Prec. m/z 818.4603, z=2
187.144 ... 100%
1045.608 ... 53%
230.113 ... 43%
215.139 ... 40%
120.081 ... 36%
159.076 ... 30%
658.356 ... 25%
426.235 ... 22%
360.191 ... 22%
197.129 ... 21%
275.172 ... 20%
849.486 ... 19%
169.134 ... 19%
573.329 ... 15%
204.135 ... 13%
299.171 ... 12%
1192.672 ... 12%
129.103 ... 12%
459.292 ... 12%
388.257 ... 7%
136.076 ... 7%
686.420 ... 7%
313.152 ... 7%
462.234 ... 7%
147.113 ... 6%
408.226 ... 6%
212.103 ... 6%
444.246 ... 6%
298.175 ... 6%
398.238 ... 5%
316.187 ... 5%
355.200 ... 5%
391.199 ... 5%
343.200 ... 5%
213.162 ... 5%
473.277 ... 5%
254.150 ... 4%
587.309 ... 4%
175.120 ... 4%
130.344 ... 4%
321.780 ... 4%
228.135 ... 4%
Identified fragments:
  147.113 y1
  204.135 y2
  275.172 y3
  388.257 y4
  459.292 y5
  686.420 y7
  849.486 y8
  1045.608 y10
  1192.672 y11
  215.139 b2
  316.187 b3
  444.246 b5
  129.103 y1-H2O
  197.129 b2-H2O
  298.175 b3-H2O
  355.200 b4-H2O
  426.235 b5-H2O
  187.144 a2
  159.076 internal-TG
  212.103 internal-TGA-H2O
  228.135 internal-LN
  230.113 internal-TGA
  299.171 internal-LNA
  343.200 internal-LTGA
  360.191 internal-PVY
  391.199 internal-YLN
  462.234 internal-YLNA
  473.277 internal-PVYL
  658.356 internal-PVYLNA
  120.081 imm. F
  136.076 imm. Y
First choice: TLTGAFPVYLNAIAGK
Confidence: very strong
Mods: none
Precursor error: +1.7 ppm
Explained intensity: 88%
Cleavages seen: 11 of 15
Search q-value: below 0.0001
Measured neutral mass: 1634.906 Da

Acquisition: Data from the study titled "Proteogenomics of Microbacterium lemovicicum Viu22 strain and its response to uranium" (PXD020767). Species: Microbacterium sp. LEw-1055. Experimental condition: strain: Viu22. Digest: trypsin. For these measurements the instrument was Q Exactive HF.